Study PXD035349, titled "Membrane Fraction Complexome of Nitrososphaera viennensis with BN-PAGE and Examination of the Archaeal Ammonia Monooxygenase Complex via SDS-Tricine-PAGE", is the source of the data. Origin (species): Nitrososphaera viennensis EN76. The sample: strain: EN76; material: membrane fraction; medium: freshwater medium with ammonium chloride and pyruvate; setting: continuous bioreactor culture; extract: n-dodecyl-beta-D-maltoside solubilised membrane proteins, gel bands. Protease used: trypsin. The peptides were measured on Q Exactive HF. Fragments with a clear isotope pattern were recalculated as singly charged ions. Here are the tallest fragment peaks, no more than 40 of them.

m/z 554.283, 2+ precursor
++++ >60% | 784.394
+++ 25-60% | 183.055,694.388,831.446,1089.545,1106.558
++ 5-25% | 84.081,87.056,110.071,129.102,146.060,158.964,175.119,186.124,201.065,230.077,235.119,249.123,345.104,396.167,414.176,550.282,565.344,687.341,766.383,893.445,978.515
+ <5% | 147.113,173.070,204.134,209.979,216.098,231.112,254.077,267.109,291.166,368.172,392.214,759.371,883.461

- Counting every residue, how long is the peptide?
  8 amino acid residues.

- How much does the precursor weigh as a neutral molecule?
  Taking the proton mass 1.00728 off the m/z and then multiplying by 2 gives 1106.551 Da.

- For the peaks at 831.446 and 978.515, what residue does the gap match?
  The observed gap, 147.069, agrees with the residue mass of phenylalanine (F), 147.068.

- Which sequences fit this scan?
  {"EFHEYVKR": "99%"}

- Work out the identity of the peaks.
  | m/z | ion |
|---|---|
| 84.08 | imm. K-NH3 |
| 110.07 | imm. H |
| 175.12 | y1+ |
| 249.12 | a2+ |
| 396.17 | b3-H2O+ |
| 414.18 | b3+ |
| 565.34 | y4+ |
| 694.39 | y5+ |
| 831.45 | y6+ |
| 978.52 | y7+ |